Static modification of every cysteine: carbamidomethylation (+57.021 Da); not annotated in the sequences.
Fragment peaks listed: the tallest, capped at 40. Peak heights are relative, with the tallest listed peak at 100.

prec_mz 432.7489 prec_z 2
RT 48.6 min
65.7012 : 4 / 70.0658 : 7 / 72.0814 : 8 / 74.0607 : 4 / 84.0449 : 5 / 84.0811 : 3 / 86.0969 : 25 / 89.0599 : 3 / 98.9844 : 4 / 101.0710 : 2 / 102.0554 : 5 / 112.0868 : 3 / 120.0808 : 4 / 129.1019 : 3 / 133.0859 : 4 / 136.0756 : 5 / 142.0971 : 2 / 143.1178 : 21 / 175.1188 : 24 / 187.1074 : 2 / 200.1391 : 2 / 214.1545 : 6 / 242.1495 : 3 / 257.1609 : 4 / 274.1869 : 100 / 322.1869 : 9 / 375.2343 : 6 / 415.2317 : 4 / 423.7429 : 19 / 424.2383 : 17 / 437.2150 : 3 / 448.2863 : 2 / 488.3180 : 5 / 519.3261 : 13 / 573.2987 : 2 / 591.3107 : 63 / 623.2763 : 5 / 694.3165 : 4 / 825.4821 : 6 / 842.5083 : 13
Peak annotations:
274.1869  y2
591.3107  b5
86.0969  L/I immonium
175.1188  y1
423.7429  precursor-H2O++
424.2383  precursor-NH3++
72.0814  V immonium
120.0808  F immonium
257.1609  y2-NH3
112.0868  R-NH3 immonium
84.0811  K-NH3 immonium
573.2987  b5-H2O
Peptide candidates:
  KFLSDVR, probability 0.55
  QLVEVVR with a sodium ion in place of a proton (+21.982 Da); the site is not settled, probability 0.05
Different peptides fit this precursor.
Measured neutral mass: 863.483 Da

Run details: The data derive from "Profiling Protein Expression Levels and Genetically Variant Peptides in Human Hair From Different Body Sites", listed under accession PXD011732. The sample was prepared from Homo sapiens. Digestion enzyme: trypsin. Mass spectrometer: Q Exactive. Fragmentation method: HCD.